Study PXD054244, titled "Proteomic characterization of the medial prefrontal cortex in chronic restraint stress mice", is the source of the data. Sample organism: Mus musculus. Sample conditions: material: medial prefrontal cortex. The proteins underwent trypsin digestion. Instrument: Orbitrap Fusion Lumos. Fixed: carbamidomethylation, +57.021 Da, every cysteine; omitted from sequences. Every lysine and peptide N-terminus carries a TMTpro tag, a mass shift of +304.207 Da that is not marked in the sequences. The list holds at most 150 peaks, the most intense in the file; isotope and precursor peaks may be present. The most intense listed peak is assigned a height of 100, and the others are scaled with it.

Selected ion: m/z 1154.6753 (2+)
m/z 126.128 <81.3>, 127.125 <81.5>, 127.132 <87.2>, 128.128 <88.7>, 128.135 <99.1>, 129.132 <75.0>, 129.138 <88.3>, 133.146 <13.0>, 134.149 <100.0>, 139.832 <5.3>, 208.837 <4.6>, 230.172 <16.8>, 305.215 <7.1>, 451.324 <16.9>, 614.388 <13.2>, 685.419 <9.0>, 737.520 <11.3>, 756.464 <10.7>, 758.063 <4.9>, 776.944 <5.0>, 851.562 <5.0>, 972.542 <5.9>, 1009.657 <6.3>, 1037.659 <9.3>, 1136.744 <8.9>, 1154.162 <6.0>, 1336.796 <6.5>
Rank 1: KNSVVEASEAAYK
Certainty: secure
Mods: only the fixed ones
Elemental formula: C84[13C]21H173N19[15N]6O31
Monoisotopic mass: 2307.3256 Da
Matched intensity: 95%
Bonds covered: 9 of 12
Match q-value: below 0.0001
From protein: 14-3-3 protein eta (Ywhah, P68510)
Protein positions: 143-155
Species: Mus musculus
Precursor neutral mass: 2307.336 Da
Residues the ladder does not order: S3-V4, E6-A7, S8-E9
Fragment matches:
ion	m/z
reporter ion	126.13
reporter ion	127.13
reporter ion	127.13
reporter ion	128.13
reporter ion	128.14
reporter ion	129.13
reporter ion	129.14
reporter ion	133.15
reporter ion	134.15
intact tag	305.22
y1	451.32
y2	614.39
y3	685.42
b1	737.52
y4	756.46
b9^2	776.94
b2	851.56
y6	972.54
b4	1037.66
b5	1136.74
b7	1336.80